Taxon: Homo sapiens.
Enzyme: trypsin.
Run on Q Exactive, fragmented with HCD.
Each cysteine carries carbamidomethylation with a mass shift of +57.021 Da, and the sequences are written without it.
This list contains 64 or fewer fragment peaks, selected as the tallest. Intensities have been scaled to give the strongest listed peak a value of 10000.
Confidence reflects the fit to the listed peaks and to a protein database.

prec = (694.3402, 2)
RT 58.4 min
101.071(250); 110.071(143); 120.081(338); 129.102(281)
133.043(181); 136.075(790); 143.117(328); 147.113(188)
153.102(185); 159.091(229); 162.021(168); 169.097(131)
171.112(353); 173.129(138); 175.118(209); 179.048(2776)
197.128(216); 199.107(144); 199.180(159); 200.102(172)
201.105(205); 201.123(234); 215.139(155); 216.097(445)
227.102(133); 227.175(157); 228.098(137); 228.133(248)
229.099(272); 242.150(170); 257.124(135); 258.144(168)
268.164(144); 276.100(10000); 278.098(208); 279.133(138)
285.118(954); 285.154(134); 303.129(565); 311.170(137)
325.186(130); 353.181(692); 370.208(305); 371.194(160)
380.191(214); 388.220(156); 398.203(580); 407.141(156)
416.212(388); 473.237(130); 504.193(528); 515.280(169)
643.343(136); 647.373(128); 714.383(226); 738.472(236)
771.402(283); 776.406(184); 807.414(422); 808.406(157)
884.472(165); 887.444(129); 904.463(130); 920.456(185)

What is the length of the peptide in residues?
Length: 14 residues.

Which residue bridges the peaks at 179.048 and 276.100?
Taking the difference yields 97.052, in agreement with proline (P), residue mass 97.053.

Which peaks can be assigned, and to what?
imm Q at 101.071; imm C(cam) at 133.043; a2 at 143.117; b2-18 at 153.102; b2 at 171.112; y1 at 179.048; internal QA at 200.102; internal PM-28 at 201.105; internal VQ at 228.133; internal PM at 229.099; internal AGI at 242.150; internal QAG at 257.124; b3 at 258.144; internal GIP at 268.164; y2 at 276.100; internal GVQ at 285.154; internal QAGI at 370.208; a5 at 388.220; b5-18 at 398.203; y3 at 407.141; b5 at 416.212; y4 at 504.193; b6 at 515.280; b7 at 643.343; b8 at 714.383; b9 at 771.402; b10 at 884.472

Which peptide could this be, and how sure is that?
AVSTGVQAGIPMPC (prob. 0.99)

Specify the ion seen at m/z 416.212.
You are looking at b5 at m/z 416.212, which corresponds to the first 5 residues (AVSTG), charge 1+.

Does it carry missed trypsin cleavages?
It has none.